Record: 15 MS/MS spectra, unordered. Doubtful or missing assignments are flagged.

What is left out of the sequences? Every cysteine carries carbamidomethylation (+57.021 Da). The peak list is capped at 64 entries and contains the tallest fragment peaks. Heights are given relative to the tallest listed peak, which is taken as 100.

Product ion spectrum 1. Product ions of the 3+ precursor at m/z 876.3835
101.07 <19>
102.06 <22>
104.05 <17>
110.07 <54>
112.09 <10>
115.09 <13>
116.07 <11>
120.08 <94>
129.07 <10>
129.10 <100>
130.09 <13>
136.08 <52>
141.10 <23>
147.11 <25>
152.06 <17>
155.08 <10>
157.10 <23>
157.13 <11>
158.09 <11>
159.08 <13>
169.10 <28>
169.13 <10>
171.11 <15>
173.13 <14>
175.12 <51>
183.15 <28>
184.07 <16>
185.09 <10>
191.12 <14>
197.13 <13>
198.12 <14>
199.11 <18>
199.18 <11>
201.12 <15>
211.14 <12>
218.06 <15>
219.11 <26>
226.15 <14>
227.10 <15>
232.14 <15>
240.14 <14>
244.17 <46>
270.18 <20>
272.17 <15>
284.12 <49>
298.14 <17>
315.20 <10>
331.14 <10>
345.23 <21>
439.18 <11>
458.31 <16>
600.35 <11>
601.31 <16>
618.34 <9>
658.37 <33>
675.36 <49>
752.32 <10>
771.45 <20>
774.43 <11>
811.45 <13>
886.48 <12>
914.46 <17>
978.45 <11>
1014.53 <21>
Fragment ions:
129.10	a2
120.08	immonium F
110.07	immonium H
136.08	immonium Y
244.17	y2
147.11	y1
157.10	b2
102.06	immonium E
270.18	b3
298.14	internal-PEA
226.15	y2-H2O
130.09	y1-NH3
315.20	y3
Best candidate: GVLLDDHHYFS[Phospho]EEEPEAYTAPK (confidence 0.30); else GVLLDDHHY[Phospho]FSEEEPEAYTAPK (confidence 0.15); else GVLLDDHHYFSEEEPEAY[Phospho]TAPK (confidence 0.10)
The peaks do not settle the modification site.

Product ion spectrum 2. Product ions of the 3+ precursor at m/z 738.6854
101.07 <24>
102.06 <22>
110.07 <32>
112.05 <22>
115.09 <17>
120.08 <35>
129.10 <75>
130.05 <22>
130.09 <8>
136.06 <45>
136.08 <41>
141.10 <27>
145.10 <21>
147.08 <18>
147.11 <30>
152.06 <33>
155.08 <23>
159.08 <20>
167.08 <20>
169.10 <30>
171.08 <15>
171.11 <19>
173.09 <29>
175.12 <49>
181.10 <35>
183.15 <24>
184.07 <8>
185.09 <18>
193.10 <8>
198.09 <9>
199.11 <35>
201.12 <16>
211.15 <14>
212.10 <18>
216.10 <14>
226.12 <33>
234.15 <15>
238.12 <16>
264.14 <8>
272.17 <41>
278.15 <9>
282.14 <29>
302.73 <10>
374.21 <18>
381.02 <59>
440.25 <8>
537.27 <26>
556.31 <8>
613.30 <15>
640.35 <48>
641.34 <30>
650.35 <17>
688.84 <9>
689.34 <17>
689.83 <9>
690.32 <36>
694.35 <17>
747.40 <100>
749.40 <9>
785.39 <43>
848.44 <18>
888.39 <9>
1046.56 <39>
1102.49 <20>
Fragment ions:
747.40	y7
175.12	y1
785.39	b8-H3PO4
1046.56	y10
173.09	b2
537.27	y5
155.08	b2-H2O
145.10	a2
848.44	y8
374.21	y7^2
650.35	y6
Best candidate: ATNTGRTT[Phospho]PSTPTTPLSSTSR (confidence 0.45); else ATNTGRT[Phospho]TPSTPTTPLSSTSR (confidence 0.15); else ATNT[Phospho]GRTTPSTPTTPLSSTSR (confidence 0.10); else ATNTGRTTPST[Phospho]PTTPLSSTSR (confidence 0.10)
The peaks do not settle the modification site.

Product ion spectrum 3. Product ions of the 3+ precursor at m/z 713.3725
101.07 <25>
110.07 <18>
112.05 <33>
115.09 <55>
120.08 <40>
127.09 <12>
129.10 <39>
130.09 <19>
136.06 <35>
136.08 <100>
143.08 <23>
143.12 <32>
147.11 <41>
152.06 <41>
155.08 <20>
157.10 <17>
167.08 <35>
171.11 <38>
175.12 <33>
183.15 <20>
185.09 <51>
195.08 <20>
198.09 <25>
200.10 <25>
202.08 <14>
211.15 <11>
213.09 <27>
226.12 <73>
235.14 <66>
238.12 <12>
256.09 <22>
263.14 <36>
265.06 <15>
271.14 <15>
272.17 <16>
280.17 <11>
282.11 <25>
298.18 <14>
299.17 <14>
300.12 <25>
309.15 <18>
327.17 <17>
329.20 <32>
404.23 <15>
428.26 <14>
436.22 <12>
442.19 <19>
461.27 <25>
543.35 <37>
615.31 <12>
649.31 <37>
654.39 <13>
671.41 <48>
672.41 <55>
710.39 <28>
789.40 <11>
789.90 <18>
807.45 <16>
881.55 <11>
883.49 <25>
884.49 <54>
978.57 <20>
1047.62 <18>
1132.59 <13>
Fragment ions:
671.41	y6
147.11	y1
129.10	y1-H2O
171.11	b2
543.35	y5
143.12	a2
101.07	immonium Q
130.09	y1-NH3
1047.62	y10-H3PO4
881.55	y8
Best candidate: AVAQAAQQPQPS[Phospho]PIQPSLVK (confidence 0.90)

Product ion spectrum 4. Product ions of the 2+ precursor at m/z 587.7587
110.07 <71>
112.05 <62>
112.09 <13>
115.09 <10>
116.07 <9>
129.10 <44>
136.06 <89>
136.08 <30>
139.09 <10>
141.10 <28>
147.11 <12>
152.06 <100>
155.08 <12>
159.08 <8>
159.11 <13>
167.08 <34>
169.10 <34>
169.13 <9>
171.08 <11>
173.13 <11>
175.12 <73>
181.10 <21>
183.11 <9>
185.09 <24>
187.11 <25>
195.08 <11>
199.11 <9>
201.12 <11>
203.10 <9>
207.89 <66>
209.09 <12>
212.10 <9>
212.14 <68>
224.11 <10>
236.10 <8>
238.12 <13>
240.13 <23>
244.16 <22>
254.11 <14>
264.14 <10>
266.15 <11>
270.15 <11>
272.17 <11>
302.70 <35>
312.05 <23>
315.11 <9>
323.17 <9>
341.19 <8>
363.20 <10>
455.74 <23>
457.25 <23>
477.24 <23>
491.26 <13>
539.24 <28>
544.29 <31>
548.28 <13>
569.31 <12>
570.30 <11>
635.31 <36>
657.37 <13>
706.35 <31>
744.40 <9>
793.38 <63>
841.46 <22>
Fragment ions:
175.12	y1
793.38	y8
635.31	y6
706.35	y7
477.24	y4
548.28	y5
112.09	immonium R-NH3
171.08	b2-H3PO4
Best candidate: TS[Phospho]LSASASTNR (confidence 0.65); else T[Phospho]SLSASASTNR (confidence 0.35)
The peaks do not settle the modification site.

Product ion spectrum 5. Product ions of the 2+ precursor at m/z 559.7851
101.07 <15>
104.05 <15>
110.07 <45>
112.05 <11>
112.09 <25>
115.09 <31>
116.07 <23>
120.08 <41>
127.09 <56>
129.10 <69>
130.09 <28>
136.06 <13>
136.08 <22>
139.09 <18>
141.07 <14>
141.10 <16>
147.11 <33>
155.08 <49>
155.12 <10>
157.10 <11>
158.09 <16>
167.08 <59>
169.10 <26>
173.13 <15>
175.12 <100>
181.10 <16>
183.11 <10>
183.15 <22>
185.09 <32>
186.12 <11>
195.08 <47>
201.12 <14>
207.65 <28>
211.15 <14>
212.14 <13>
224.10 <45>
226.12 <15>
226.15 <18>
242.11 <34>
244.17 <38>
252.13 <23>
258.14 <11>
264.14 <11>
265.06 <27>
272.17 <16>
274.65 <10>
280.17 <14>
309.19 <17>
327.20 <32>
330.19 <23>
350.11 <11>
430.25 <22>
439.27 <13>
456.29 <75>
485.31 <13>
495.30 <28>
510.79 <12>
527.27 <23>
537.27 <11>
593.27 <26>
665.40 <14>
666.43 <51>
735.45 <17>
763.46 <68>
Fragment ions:
175.12	y1
456.29	y4
666.43	y6
112.09	immonium R-NH3
735.45	y7-H3PO4
158.09	y1-NH3
439.27	y4-NH3
510.79	parent-H3PO4^2
258.14	a3
Best candidate: TSPS[Phospho]PIPALR (confidence 0.45); else TS[Phospho]PSPIPALR (confidence 0.30); else GPSIGLPAT[Phospho]PK via the M+1 peak (confidence 0.20)

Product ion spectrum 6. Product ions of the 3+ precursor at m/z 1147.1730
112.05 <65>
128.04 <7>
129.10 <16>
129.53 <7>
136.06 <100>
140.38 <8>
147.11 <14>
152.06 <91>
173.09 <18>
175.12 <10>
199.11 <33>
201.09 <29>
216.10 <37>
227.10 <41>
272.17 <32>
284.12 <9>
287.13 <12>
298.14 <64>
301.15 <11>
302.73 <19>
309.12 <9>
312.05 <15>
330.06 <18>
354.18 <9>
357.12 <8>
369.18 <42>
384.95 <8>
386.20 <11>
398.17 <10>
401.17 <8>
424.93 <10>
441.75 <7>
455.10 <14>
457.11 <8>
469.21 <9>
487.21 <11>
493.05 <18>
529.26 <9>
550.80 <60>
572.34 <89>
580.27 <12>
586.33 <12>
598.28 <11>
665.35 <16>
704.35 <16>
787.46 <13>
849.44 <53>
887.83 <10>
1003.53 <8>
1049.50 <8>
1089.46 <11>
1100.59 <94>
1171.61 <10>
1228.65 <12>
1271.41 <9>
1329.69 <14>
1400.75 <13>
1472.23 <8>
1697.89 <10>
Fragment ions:
1100.59	y11
572.34	y6
298.14	internal-PEA
550.80	y11^2
849.44	y18^2
369.18	internal-PEAA
201.09	b2
173.09	a2
129.10	y1-H2O
665.35	y14^2
147.11	y1
1329.69	y14
787.46	y8
1400.75	y15
586.33	y12^2
287.13	internal-SQA
1228.65	y13
487.21	b5
1171.61	y12
1697.89	y18
398.17	b4-H2O
469.21	b5-H2O
529.26	internal-PSESK
401.17	internal-PSES
1003.53	y10
Best candidate: AESQAET[Phospho]PNNQDT[Phospho]PVPEAATGAPSESKPATGVK (confidence 0.80)

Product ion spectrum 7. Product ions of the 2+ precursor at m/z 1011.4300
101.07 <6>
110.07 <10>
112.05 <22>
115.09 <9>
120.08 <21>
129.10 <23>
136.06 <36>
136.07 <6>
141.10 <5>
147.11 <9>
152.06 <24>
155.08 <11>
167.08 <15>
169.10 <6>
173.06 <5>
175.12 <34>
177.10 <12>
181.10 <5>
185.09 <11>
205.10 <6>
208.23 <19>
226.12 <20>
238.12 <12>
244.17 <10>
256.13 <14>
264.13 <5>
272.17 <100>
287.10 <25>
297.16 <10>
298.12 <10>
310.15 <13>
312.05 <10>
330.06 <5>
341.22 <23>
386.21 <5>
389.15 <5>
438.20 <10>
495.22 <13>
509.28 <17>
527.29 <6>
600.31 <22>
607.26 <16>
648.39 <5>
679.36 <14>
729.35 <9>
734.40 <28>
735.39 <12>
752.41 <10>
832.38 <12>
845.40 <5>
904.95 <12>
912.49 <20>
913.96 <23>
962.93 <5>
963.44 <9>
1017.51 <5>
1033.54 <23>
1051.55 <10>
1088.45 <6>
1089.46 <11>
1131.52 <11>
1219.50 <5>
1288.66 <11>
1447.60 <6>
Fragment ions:
272.17	y2
175.12	y1
734.40	y8-H3PO4
287.10	b3
1033.54	y11-H3PO4
120.08	immonium F
226.12	internal-PGA
509.28	y5-H3PO4
607.26	y5
256.13	internal-PGT
238.12	internal-PGT-H2O
832.38	y8
1089.46	b11
1288.66	y14-H3PO4
1131.52	y11
173.06	b2
Best candidate: DGNFSDPGTPTTPGAPGT[Phospho]PR (confidence 0.98)

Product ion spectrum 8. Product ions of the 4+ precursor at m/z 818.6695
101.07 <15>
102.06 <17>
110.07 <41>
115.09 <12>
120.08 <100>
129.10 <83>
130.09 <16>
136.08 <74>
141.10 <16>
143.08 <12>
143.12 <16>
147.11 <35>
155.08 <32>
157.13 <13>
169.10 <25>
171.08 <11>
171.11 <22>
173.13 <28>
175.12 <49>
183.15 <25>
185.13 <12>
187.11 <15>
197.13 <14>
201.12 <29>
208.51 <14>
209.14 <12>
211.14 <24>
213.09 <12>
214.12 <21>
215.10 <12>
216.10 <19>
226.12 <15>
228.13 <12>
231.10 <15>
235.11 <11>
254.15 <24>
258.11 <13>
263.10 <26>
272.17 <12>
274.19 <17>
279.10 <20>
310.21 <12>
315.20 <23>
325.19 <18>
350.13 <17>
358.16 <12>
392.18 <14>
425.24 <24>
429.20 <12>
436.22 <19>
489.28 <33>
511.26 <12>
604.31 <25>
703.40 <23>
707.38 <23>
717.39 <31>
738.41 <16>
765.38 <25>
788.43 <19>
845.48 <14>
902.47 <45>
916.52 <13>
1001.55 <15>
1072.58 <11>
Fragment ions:
129.10	y1-H2O
136.08	immonium Y
110.07	immonium H
147.11	y1
201.12	b2
173.13	a2
765.38	y15^2
315.20	y3
102.06	immonium E
130.09	y1-NH3
Best candidate: LSPLVDELALYDVVNTPGVAADLSHISS[Phospho]PAK (confidence 0.25); else LSPLVDELALYDVVNTPGVAADLSHIS[Phospho]SPAK (confidence 0.10); else LSPLVDELALYDVVNTPGVAADLS[Phospho]HISSPAK (confidence 0.10); else LSPLVDELALY[Phospho]DVVNTPGVAADLSHISSPAK (confidence 0.05)
The peaks do not settle the modification site.

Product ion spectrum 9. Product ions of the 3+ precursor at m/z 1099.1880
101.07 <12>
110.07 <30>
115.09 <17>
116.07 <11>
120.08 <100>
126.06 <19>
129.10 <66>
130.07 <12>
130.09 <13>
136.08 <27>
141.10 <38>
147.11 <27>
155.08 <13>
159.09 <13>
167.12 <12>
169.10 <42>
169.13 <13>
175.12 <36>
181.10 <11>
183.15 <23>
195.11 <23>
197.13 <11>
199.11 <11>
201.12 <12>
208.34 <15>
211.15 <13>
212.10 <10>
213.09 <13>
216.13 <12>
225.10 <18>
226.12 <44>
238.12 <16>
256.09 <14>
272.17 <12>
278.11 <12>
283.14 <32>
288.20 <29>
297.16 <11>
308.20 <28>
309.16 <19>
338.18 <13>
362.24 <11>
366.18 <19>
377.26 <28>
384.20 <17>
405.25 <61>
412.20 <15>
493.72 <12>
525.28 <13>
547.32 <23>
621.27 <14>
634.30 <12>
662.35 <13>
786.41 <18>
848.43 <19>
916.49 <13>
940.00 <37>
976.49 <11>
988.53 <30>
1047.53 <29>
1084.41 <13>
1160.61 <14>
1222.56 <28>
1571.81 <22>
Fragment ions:
120.08	immonium F
129.10	y1-H2O
405.25	internal-PPPL
226.12	b3
940.00	y17^2
988.53	y18^2
1047.53	y9
308.20	internal-PPL
1222.56	b14-H3PO4
147.11	y1
547.32	y5
1571.81	y14
366.18	b5-H3PO4
848.43	y7
786.41	y14^2
412.20	internal-PAGW
1160.61	y10
662.35	y6
159.09	immonium W
1084.41	b12-H2O
130.09	y1-NH3
525.28	internal-PAGWI
101.07	a2
634.30	b8-H3PO4
362.24	y3
976.49	y8
297.16	b4
Best candidate: AGPAS[Phospho]PGNDGPTFAPPPLPAGWIAQWDNASKK (confidence 0.80); else AGPASPGNDGPT[Phospho]FAPPPLPAGWIAQWDNASKK (confidence 0.10)
The peaks do not settle the modification site.

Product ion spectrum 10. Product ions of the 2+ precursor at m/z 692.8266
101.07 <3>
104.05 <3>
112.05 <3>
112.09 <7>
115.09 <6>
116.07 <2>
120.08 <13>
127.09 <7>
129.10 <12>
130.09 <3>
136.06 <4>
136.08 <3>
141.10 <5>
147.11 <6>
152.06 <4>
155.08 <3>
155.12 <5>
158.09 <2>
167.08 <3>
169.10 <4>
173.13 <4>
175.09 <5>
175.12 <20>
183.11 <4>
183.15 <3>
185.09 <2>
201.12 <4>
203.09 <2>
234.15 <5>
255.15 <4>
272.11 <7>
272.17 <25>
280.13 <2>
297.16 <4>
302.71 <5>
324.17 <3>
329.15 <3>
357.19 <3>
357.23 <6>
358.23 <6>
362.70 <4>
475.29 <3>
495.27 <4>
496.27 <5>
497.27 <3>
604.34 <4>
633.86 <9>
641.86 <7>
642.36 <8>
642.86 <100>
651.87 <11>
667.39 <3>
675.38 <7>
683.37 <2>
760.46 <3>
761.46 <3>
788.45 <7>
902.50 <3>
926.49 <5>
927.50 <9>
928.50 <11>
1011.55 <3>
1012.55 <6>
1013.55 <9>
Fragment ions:
129.10	y1-H2O
272.11	b3-H3PO4
788.45	y7
675.38	y6
147.11	y1
234.15	y2
175.09	a2
604.34	y5
130.09	y1-NH3
101.07	immonium Q
104.05	immonium M
902.50	y8
475.29	y4
203.09	b2
Best candidate: AMS[Phospho]LNLAEQLSK (confidence 0.90)

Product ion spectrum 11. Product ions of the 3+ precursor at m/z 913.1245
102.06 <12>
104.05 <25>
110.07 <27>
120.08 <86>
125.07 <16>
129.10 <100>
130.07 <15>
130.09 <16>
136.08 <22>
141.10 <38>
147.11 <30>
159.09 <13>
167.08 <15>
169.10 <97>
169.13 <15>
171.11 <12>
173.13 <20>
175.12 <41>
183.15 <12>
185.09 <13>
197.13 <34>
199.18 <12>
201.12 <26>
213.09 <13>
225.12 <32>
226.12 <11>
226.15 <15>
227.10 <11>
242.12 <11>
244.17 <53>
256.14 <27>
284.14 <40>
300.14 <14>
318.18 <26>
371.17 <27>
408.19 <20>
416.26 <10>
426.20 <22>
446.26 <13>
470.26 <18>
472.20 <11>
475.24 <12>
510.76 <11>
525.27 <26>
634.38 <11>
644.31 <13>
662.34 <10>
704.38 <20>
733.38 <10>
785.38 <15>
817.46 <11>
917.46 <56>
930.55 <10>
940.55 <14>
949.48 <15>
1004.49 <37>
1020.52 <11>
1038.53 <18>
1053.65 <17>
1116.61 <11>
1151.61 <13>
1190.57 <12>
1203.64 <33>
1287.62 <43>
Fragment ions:
129.10	y1-H2O
917.46	y9
1287.62	y12
1004.49	y10
147.11	y1
371.17	internal-PWS
104.05	immonium M
1038.53	b10
130.09	y1-NH3
949.48	b9-H2O
940.55	b10-H3PO4
644.31	y12^2
446.26	y4
159.09	immonium W
1151.61	b11
475.24	b9-H2O^2
102.06	immonium E
1190.57	y11
1020.52	b10-H2O
510.76	b10-H2O^2
662.34	y6
733.38	y7
Best candidate: KLSIS[Phospho]SIASALPAMPWSPSATDEAVK (confidence 0.30); else KLS[Phospho]ISSIASALPAMPWSPSATDEAVK (confidence 0.30); else KLSISS[Phospho]IASALPAMPWSPSATDEAVK (confidence 0.25)
The peaks do not settle the modification site.

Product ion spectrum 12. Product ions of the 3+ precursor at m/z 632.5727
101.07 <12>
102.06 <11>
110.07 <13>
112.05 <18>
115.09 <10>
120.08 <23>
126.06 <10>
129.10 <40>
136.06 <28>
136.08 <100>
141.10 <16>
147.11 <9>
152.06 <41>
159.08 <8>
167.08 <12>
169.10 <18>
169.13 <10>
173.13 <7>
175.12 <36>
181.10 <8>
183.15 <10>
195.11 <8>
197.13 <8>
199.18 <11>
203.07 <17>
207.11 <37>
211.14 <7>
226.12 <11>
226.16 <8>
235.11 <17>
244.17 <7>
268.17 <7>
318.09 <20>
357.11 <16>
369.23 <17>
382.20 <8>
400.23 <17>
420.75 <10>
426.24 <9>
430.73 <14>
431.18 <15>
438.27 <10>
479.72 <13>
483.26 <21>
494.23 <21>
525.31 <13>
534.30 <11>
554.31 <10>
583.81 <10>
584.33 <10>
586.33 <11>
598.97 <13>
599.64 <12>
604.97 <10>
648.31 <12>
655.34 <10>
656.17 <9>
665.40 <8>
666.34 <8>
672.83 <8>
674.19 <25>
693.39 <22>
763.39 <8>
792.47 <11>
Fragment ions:
136.08	immonium Y
693.39	b8
483.26	b6
318.09	y3-H3PO4
169.10	b2
203.07	y2-H3PO4
141.10	a2
226.12	internal-AGP
792.47	b9
426.24	b5
665.40	a8
268.17	b3
Best candidate: APVSAGPLVAYGS[Phospho]DDDS[Phospho]D (confidence 0.70); else APVSAGPLVAY[Phospho]GSDDDS[Phospho]D (confidence 0.15)
The peaks do not settle the modification site.

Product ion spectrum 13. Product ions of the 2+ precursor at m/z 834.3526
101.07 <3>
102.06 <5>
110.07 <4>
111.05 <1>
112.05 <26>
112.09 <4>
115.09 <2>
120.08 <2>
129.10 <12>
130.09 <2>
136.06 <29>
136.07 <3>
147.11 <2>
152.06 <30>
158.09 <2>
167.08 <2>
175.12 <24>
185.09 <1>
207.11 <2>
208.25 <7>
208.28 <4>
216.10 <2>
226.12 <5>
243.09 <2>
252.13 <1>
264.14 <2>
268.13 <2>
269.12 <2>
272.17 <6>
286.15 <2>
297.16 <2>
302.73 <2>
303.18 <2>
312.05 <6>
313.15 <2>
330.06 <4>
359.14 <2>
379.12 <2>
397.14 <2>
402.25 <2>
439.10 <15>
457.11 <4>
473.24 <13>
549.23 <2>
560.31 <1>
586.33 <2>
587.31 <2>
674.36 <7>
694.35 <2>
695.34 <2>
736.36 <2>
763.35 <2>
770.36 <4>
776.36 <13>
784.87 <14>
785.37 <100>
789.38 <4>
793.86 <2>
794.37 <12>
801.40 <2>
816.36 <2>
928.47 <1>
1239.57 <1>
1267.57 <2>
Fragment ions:
785.37	parent-H3PO4^2
175.12	y1
473.24	y8^2
674.36	y6
102.06	immonium E
112.09	immonium R-NH3
789.38	y7
101.07	immonium Q
587.31	y10^2
286.15	y2-NH3
303.18	y2
549.23	b10-H3PO4^2
158.09	y1-NH3
397.14	b4-H3PO4
695.34	y12^2
1267.57	b12-H3PO4
402.25	y3
928.47	y8-NH3
560.31	y5
Best candidate: [Gln->pyro-Glu]-QS[Phospho]SELDRDNSAVQR (confidence 0.90); else [Gln->pyro-Glu]-QSS[Phospho]ELDRDNSAVQR (confidence 0.10)
The peaks do not settle the modification site.

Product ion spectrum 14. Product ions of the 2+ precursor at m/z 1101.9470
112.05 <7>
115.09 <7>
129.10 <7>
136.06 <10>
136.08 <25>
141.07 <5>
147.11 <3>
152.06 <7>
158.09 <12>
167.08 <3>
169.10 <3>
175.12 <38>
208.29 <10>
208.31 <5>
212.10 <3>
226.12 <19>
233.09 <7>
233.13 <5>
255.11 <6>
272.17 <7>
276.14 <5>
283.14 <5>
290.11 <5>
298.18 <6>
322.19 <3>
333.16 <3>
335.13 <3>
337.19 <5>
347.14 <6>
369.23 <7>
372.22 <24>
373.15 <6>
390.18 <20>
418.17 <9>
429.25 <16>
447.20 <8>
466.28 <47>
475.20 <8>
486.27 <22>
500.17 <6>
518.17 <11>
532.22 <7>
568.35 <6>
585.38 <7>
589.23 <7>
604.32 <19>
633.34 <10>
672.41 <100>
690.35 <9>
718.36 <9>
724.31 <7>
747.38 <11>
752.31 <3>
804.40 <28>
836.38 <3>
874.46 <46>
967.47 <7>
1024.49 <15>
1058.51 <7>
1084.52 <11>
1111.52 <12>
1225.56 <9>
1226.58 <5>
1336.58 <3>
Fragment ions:
804.40	y9
136.08	immonium Y
372.22	y3
486.27	y5
429.25	y4
1024.49	y11
1111.52	y12
158.09	a3
747.38	y8
633.34	y6
418.17	b5-H3PO4
1225.56	y13
690.35	y7
475.20	b6-H3PO4
129.10	y1-H2O
967.47	y10
589.23	b8-H3PO4
532.22	b7-H3PO4
255.11	b4-H3PO4
283.14	internal-GPQ
212.10	internal-GGP
147.11	y1
335.13	internal-YGGG
1336.58	y14-NH3
752.31	b9-H3PO4
Best candidate: GGAS[Phospho]YGGGYQNSGYGGGFGGPQK (confidence 0.95)

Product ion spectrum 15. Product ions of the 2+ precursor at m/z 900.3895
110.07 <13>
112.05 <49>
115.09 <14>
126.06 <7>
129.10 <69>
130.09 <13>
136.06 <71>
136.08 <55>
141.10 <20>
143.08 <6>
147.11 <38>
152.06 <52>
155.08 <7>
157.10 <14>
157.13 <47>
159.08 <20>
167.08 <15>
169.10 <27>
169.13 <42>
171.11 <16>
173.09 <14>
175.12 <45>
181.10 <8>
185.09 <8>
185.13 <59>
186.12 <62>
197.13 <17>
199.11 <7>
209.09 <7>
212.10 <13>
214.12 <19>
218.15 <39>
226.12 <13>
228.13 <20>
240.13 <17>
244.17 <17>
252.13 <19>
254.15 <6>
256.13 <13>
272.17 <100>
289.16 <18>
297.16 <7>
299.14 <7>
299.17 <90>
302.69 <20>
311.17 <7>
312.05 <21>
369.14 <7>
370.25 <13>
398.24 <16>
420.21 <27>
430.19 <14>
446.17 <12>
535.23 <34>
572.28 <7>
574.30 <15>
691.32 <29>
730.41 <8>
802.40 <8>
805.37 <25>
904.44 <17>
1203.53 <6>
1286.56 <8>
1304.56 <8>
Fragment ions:
299.17	b3
129.10	y1-H2O
185.13	b2
157.13	a2
218.15	y2
147.11	y1
535.23	y5
691.32	y7
420.21	y4
805.37	y8
904.44	y9
398.24	b4
130.09	y1-NH3
370.25	a4
1304.56	y13-H3PO4
Best candidate: ALNVTS[Phospho]DDVNGVDSDAK (confidence 0.50); else ALNVT[Phospho]SDDVNGVDSDAK (confidence 0.45)
The peaks do not settle the modification site.

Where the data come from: The sample material stems from Neurospora crassa. Proteins were subjected to digestion with trypsin. The instrument used was Q Exactive.